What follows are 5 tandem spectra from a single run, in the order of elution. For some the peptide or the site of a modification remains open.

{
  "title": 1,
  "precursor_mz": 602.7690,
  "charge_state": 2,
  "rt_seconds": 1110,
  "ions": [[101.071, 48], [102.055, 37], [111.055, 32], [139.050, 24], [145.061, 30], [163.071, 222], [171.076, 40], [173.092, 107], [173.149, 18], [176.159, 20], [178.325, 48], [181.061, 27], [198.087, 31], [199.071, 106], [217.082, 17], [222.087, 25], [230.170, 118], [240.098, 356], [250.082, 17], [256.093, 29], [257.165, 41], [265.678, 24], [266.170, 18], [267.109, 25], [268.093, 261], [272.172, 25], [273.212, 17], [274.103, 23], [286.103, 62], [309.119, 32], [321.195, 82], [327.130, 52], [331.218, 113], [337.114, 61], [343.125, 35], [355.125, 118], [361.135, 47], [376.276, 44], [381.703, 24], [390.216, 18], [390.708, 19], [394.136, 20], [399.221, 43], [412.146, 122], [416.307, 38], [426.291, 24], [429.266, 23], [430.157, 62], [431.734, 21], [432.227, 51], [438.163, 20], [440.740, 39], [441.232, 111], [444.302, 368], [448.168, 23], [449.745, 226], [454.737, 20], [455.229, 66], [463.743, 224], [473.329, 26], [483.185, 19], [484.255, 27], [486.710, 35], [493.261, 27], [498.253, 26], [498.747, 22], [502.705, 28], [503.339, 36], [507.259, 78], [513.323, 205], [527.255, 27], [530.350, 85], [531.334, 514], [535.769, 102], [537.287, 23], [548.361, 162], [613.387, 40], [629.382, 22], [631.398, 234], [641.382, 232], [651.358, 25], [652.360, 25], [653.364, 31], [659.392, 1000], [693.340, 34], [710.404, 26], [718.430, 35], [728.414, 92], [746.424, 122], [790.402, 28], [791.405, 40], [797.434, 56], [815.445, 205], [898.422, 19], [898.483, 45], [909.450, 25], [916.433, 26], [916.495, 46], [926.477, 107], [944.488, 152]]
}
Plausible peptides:
- (tmt)-TLSQSS(ph)ESG, 95%
Error: +0.9 ppm
Matched intensity: 50%
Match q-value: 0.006
Organism: Mus musculus
Ions assigned:
* 659.392 = b4
* 531.334 = b3
* 444.302 = b2
* 631.398 = a4
* 641.382 = b4-18
* 163.071 = y2
* 513.323 = b3-18
* 815.445 = b6-98
* 944.488 = b7-98
* 746.424 = b5
* 230.170 = cleaved tag
* 331.218 = b1
* 199.071 = int. ES-18
* 728.414 = b5-18
* 101.071 = imm Q
* 361.135 = y4-98
* 416.307 = a2
* 102.055 = imm E
* 503.339 = a3
* 718.430 = a5
* 145.061 = y2-18
* 426.291 = b2-18
* 448.168 = y5-98
* 274.103 = y3-18
* 217.082 = int. ES

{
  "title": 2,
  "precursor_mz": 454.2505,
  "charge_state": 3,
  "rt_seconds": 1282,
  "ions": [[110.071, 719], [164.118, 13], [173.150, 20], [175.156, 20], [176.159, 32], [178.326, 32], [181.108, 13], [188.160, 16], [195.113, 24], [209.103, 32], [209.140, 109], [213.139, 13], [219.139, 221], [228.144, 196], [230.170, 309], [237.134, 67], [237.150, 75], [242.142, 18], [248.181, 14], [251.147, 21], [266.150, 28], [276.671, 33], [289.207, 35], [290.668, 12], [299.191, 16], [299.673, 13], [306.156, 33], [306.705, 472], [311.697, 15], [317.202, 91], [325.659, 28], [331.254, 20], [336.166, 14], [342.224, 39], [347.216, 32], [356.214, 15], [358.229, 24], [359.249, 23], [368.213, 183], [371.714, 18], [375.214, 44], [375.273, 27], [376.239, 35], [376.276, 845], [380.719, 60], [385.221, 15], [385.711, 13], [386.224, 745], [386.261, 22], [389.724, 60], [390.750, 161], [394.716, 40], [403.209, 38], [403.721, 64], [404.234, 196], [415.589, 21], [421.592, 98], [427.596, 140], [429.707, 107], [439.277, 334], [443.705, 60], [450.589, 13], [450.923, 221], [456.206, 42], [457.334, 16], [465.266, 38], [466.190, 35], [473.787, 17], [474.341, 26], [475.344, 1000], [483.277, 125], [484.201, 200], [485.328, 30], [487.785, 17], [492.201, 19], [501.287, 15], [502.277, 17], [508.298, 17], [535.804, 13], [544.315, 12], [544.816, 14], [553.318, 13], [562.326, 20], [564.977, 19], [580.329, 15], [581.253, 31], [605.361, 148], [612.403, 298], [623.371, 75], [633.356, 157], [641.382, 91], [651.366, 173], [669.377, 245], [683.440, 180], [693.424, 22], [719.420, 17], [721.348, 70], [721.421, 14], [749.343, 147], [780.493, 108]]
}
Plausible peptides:
- (tmt)-SS(ph)PPAHVK(tmt), 99%
Error: -1.5 ppm
Matched intensity: 68%
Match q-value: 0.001
Organism: Mus musculus
Ions assigned:
* 475.344 = y2
* 376.276 = y1
* 386.224 = b2-98
* 110.071 = imm H
* 306.705 = y3^2+
* 439.277 = y6^2+
* 230.170 = cleaved tag
* 612.403 = y3
* 484.201 = b2
* 683.440 = y4
* 651.366 = b5-98
* 390.750 = y5^2+
* 749.343 = b5
* 483.277 = b3-98
* 209.140 = int. HV-28
* 780.493 = y5
* 421.592 = prec-98^3+
* 317.202 = b1
* 721.348 = a5
* 237.134 = int. HV
* 443.705 = b6^2+
* 456.206 = a2
* 394.716 = b6-98^2+
* 342.224 = y4^2+
* 403.209 = int. PPAH
* 289.207 = a1
* 466.190 = b2-18
* 306.156 = int. PAH
* 209.103 = int. AH
* 581.253 = b3
* 266.150 = int. PPA
* 195.113 = int. PP
* 359.249 = y1-17
* 473.787 = y7-98^2+
* 502.277 = int. PPAHV
* 457.334 = y2-18
* 580.329 = b4-98
* 181.108 = int. AH-28

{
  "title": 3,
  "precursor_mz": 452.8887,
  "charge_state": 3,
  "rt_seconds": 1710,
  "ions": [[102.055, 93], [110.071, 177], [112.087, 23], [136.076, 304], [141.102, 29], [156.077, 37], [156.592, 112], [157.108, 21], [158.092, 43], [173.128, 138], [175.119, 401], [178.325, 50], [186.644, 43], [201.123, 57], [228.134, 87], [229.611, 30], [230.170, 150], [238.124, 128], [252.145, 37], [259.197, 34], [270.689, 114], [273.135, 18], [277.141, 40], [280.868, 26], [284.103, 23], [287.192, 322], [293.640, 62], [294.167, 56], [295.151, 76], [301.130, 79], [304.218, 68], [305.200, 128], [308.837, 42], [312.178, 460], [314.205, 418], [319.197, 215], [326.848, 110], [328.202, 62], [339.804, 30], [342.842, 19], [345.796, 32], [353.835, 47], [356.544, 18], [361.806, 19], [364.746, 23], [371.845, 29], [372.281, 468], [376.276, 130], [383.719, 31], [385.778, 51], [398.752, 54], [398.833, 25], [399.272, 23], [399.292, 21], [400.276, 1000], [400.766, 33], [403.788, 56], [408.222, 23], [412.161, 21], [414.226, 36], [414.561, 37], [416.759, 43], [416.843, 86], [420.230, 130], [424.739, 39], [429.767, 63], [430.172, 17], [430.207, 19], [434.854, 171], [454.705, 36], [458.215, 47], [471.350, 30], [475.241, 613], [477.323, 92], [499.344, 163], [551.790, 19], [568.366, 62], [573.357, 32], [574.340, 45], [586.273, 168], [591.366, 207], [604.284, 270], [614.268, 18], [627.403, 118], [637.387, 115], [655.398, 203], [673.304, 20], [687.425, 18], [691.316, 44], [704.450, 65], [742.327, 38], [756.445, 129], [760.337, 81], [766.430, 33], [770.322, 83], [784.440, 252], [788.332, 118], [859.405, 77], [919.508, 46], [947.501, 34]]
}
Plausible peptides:
- (tmt)-GIVS(ph)SEYHR, 95%
Error: +0.4 ppm
Matched intensity: 61%
Organism: Mus musculus
Ions assigned:
* 400.276 = b2
* 475.241 = y3
* 372.281 = a2
* 312.178 = y2
* 175.119 = y1
* 287.192 = b1
* 136.076 = imm Y
* 604.284 = y4
* 784.440 = b6-98
* 655.398 = b5-98
* 110.071 = imm H
* 586.273 = y4-18
* 499.344 = b3
* 230.170 = cleaved tag
* 420.230 = prec-98^3+
* 238.124 = y3^2+
* 156.592 = y2^2+
* 102.055 = imm E
* 760.337 = y6-98
* 301.130 = int. YH
* 859.405 = y7-98
* 295.151 = y2-17
* 293.640 = y4-18^2+
* 568.366 = b4-98
* 294.167 = y2-18
* 458.215 = y3-17
* 691.316 = y5
* 158.092 = y1-17
* 947.501 = b7-98
* 259.197 = a1
* 471.350 = a3
* 229.611 = y3-17^2+
* 112.087 = imm R-17
* 157.108 = y1-18
* 412.161 = int. EYH-18
* 673.304 = y5-18
* 430.207 = y7-98^2+
* 273.135 = int. YH-28
* 430.172 = int. EYH

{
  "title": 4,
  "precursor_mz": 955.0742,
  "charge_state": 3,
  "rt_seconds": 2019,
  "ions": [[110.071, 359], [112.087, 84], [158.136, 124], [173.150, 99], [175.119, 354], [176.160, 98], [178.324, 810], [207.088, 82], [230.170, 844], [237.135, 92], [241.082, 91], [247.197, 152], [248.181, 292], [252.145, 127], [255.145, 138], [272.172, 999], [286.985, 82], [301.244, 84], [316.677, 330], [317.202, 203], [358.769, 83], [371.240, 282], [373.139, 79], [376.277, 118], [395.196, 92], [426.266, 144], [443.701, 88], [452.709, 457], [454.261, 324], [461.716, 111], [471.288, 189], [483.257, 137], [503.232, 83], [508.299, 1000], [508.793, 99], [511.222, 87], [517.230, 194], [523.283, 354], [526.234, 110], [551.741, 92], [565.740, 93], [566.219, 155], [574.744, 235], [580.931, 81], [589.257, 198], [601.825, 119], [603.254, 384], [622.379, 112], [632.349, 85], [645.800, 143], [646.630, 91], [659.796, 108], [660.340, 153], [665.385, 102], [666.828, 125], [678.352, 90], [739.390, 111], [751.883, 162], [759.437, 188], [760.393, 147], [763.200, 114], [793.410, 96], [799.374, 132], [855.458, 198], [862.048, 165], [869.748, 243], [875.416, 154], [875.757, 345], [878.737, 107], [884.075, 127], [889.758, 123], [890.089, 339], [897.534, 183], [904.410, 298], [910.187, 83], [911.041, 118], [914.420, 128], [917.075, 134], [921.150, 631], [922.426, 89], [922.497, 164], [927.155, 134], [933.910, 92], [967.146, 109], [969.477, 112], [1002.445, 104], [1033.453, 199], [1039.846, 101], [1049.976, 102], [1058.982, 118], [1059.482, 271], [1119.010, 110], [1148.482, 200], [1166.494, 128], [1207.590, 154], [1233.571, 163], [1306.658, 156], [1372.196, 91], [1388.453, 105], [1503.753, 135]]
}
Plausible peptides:
- (tmt)-SHS(ph)HEDEDGIVSS(ph)EYHRHVPR at M+1, 40%
- (tmt)-SHS(ph)HEDEDGIVS(ph)SEYHRHVPR at M+1, 35%
- (tmt)-SHS(ph)HEDEDGIVSSEY(ph)HRHVPR at M+1, 20%
Organism: Mus musculus
Ions assigned, assuming the first:
* 508.299 = y4
* 272.172 = y2
* 230.170 = cleaved tag
* 452.709 = b6-98^2+
* 603.254 = b3-18
* 110.071 = imm H
* 523.283 = b3-98
* 175.119 = y1
* 454.261 = b2
* 904.410 = b6-98
* 371.240 = y3
* 574.744 = b8-98^2+
* 317.202 = b1
* 1148.482 = b8-98
* 1033.453 = b7-98
* 517.230 = b7-98^2+
* 566.219 = b7^2+
* 660.340 = b4-98
* 426.266 = a2
* 255.145 = y2-17
* 659.796 = b10-98^2+
* 395.196 = b5-98^2+
* 112.087 = imm R-17

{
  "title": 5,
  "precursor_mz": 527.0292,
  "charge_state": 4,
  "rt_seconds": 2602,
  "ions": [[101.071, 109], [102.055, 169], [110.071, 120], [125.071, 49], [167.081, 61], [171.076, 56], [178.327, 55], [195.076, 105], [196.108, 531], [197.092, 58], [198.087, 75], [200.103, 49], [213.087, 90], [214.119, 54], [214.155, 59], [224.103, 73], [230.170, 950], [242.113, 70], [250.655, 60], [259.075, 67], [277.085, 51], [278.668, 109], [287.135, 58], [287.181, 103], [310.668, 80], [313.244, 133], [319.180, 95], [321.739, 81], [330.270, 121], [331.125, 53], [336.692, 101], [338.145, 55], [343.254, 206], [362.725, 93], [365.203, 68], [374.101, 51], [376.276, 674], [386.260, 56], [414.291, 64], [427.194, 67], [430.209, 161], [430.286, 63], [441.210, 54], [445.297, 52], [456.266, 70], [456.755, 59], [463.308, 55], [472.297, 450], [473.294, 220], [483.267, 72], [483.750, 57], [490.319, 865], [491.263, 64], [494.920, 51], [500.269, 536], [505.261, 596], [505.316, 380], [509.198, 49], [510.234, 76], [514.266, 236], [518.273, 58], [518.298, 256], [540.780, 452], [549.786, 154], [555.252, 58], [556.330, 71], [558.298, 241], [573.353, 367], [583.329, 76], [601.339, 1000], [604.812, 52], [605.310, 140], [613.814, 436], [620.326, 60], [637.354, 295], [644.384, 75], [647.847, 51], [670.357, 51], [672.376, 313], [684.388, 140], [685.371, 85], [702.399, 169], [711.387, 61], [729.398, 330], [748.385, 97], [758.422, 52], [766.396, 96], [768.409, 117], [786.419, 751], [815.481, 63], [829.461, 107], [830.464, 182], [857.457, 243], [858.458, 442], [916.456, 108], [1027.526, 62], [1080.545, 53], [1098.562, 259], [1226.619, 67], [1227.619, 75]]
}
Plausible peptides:
- (tmt)-LEEAGGATS(-h2o)AQIEM(ox)NK(tmt), 60%
- (tmt)-LEEAGGAT(-h2o)SAQIEM(ox)NK(tmt), 30%
Ions assigned, assuming the first:
* 601.339 = b3
* 230.170 = cleaved tag
* 490.319 = y2
* 786.419 = b6
* 376.276 = y1
* 472.297 = b2
* 573.353 = y3-64
* 729.398 = b5
* 672.376 = b4
* 637.354 = y3
* 1098.562 = b10
* 857.457 = b7
* 473.294 = y2-17
* 343.254 = b1
* 702.399 = y4-64
* 102.055 = imm E
* 768.409 = b6-18
* 101.071 = imm Q
* 829.461 = a7
* 287.181 = y3-64^2+
* 748.385 = y4-18
* 766.396 = y4
* 319.180 = y3^2+
* 310.668 = y3-17^2+
* 583.329 = b3-18
* 644.384 = a4
* 1227.619 = b11 13C
* 224.103 = int. ATS(-h2o)-18
* 242.113 = int. ATS(-h2o)
* 1226.619 = b11
* 815.481 = y5-64
* 1027.526 = b9
* 711.387 = b5-18
* 620.326 = y3-17
* 287.135 = int. GGAT
* 1080.545 = b10-18
* 758.422 = a6

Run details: Sample species: Mus musculus. Experimental condition: strain: C57BL/6J; material: quadriceps muscle; extract: TiO2 phosphopeptide enrichment (acetyl-lysine flow-through); sex: male; mixed groups: young, aged, aged + Corylin, pooled reference. Digestion protease: trypsin. Instrument: Orbitrap Fusion Lumos.